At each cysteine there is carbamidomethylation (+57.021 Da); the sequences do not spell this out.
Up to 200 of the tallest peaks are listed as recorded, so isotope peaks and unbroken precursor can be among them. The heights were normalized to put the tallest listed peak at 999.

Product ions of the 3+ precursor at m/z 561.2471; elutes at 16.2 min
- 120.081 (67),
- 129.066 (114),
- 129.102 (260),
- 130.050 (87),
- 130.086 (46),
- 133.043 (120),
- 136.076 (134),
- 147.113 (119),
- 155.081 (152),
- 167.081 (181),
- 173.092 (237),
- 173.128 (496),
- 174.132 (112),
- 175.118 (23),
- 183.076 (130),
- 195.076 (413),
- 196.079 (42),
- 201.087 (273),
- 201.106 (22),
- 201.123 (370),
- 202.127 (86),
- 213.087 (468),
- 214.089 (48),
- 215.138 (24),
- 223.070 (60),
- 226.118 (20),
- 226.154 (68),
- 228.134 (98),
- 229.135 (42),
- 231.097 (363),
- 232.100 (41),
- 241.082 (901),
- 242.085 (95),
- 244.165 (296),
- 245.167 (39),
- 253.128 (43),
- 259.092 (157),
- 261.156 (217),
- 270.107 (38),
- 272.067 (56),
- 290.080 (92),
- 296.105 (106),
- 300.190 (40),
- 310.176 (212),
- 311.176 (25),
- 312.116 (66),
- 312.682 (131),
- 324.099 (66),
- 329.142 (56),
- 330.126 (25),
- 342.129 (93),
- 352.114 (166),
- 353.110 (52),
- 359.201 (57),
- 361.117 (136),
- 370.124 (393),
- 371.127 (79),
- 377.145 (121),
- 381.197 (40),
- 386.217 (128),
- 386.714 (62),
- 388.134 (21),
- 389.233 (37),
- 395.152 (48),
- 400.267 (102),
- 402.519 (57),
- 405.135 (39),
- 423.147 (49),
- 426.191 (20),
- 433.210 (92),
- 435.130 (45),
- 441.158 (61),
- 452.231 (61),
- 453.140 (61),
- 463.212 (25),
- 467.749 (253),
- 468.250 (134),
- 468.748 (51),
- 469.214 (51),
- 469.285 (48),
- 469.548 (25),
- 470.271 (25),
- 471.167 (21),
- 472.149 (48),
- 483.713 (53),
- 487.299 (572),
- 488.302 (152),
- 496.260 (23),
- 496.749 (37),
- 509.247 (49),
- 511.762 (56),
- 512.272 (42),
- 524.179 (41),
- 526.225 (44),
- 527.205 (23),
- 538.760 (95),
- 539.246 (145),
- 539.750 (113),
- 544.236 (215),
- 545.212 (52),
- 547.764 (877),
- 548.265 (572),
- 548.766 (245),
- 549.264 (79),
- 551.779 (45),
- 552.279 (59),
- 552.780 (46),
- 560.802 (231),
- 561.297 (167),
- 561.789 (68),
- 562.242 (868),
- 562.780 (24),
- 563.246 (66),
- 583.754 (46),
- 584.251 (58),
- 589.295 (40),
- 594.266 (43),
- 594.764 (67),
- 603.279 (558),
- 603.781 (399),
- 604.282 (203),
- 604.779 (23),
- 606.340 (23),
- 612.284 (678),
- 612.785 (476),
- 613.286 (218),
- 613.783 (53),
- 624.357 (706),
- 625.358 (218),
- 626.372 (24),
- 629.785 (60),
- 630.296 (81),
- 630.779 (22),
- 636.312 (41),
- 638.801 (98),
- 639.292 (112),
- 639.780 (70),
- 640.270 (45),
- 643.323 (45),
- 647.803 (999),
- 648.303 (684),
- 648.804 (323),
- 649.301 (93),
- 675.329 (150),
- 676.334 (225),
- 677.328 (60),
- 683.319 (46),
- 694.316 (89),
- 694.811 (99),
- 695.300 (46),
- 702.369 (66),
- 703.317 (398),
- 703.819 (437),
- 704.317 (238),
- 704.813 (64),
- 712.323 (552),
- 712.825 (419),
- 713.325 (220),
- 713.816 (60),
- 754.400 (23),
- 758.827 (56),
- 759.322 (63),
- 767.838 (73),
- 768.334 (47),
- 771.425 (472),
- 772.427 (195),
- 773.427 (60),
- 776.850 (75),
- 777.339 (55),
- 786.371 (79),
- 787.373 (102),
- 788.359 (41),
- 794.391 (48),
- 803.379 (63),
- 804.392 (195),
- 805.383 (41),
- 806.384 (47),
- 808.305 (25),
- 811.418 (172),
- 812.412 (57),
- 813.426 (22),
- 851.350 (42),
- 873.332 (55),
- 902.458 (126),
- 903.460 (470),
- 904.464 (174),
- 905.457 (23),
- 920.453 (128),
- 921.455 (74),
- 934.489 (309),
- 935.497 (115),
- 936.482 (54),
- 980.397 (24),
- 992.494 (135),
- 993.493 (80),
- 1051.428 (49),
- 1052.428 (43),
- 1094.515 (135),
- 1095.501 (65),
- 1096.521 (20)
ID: EEEAECYFHSRPK [0.99]
PTMs: only the fixed ones
Elemental formula: C72H104N20O25S
Theoretical neutral mass: 1680.7202 Da
Mass error: -0.4 ppm
Source protein: Pyridoxine-5'-phosphate oxidase (PNPO, Q9NVS9)
Taxon: Homo sapiens
Measured neutral mass: 1680.719 Da
Annotated peaks: {"147.113": "y1", "244.165": "y2", "400.267": "y3", "487.299": "y4", "624.357": "y5", "312.682": "y5^2+", "771.425": "y6", "386.217": "y6^2+", "934.489": "y7", "467.749": "y7^2+", "1094.515": "y8", "547.764": "y8^2+", "612.284": "y9^2+", "647.803": "y10^2+", "712.323": "y11^2+", "776.850": "y12^2+", "259.092": "b2", "388.134": "b3", "129.102": "y1-H2O", "130.086": "y1-NH3", "226.154": "y2-H2O", "469.285": "y4-H2O", "470.271": "y4-NH3", "754.400": "y6-NH3", "538.760": "y8-H2O^2+", "539.246": "y8-NH3^2+", "603.279": "y9-H2O^2+", "638.801": "y10-H2O^2+", "639.292": "y10-NH3^2+", "703.317": "y11-H2O^2+", "767.838": "y12-H2O^2+", "241.082": "b2-H2O", "370.124": "b3-H2O", "441.158": "b4-H2O", "231.097": "a2", "173.092": "int(EA-CO)", "183.076": "int(EA-H2O)", "201.087": "int(EA)", "272.067": "int(EC-H2O)", "290.080": "int(EC)", "296.105": "int(CY-CO)", "324.099": "int(CY)", "361.117": "int(AEC)", "381.197": "int(HSR)", "471.167": "int(CYF)", "524.179": "int(AECY)", "120.081": "imm. F", "133.043": "imm. C(cam)", "136.076": "imm. Y", "232.100": "a2 13C", "242.085": "b2-H2O 13C", "245.167": "y2 13C", "371.127": "b3-H2O 13C", "386.714": "y6^2+ 13C", "468.250": "y7^2+ 13C", "468.748": "y7^2+ 13C2", "488.302": "y4 13C", "539.750": "y8-NH3^2+ 13C", "548.265": "y8^2+ 13C", "548.766": "y8^2+ 13C2", "549.264": "y8^2+ 13C3", "603.781": "y9-H2O^2+ 13C", "604.282": "y9-H2O^2+ 13C2", "604.779": "y9-H2O^2+ 13C3", "612.785": "y9^2+ 13C", "613.286": "y9^2+ 13C2", "613.783": "y9^2+ 13C3", "625.358": "y5 13C", "648.303": "y10^2+ 13C", "648.804": "y10^2+ 13C2", "649.301": "y10^2+ 13C3", "703.819": "y11-H2O^2+ 13C", "704.317": "y11-H2O^2+ 13C2", "704.813": "y11-H2O^2+ 13C3", "712.825": "y11^2+ 13C", "713.325": "y11^2+ 13C2", "768.334": "y12-H2O^2+ 13C", "772.427": "y6 13C", "773.427": "y6 13C2", "935.497": "y7 13C"}

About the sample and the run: The sample originates from Homo sapiens. Fragmentation was carried out by HCD.